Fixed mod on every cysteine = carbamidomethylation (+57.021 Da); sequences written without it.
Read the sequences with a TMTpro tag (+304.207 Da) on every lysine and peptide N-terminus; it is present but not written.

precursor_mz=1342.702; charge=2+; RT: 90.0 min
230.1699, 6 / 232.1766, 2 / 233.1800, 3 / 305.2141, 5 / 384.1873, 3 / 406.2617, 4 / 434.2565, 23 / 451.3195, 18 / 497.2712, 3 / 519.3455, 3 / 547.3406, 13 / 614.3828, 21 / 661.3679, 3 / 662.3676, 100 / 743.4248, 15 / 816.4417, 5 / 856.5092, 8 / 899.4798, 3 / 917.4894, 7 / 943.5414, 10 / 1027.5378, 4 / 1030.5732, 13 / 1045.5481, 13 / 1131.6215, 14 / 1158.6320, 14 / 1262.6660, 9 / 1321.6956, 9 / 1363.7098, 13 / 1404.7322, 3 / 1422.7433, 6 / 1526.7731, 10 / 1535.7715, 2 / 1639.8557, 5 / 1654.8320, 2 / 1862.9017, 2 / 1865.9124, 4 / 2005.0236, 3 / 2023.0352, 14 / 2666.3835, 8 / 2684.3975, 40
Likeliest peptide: EIDPGTQLYTMTSSLEYK, probability 0.99
Elemental formula: C107[13C]14H192N22[15N]4O39S
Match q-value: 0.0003
Residues the ladder does not order: P4-G5
What each peak is: 451.3195 y1, 614.3828 y2, 743.4248 y3, 856.5092 y4, 943.5414 y5, 1030.5732 y6, 1131.6215 y7, 1262.6660 y8, 1363.7098 y9, 1526.7731 y10, 1639.8557 y11, 2023.0352 y15, 434.2565 b1, 547.3406 b2, 662.3676 b3, 816.4417 b5, 917.4894 b6, 1045.5481 b7, 1158.6320 b8, 1321.6956 b9, 1422.7433 b10, 1654.8320 b12, 2005.0236 y15-18, 899.4798 b6-18, 1027.5378 b7-18, 1404.7322 b10-18, 1535.7715 b11-18, 406.2617 a1, 519.3455 a2, 2684.3975 precursor, 384.1873 internal-PGTQ, 497.2712 internal-PGTQL, 305.2141 whole tag

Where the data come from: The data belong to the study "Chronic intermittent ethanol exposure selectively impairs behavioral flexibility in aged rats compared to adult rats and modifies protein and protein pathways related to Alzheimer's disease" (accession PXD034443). Source species: Rattus norvegicus. Hippocampus homogenized in 8 M urea/HEPES by sonication, reduced with TCEP, alkylated with iodoacetamide, trypsin digested; TMTpro labelled, fractionated, phosphopeptides enriched for phospho runs; analysed on Q Exactive HF. Recorded for this sample: material: hippocampus; time: aged (70 weeks old at start); tmt mix: ethanol gavage and water gavage rats; fraction: 2. Enzyme: trypsin. The experiment used Q Exactive HF as its mass spectrometer.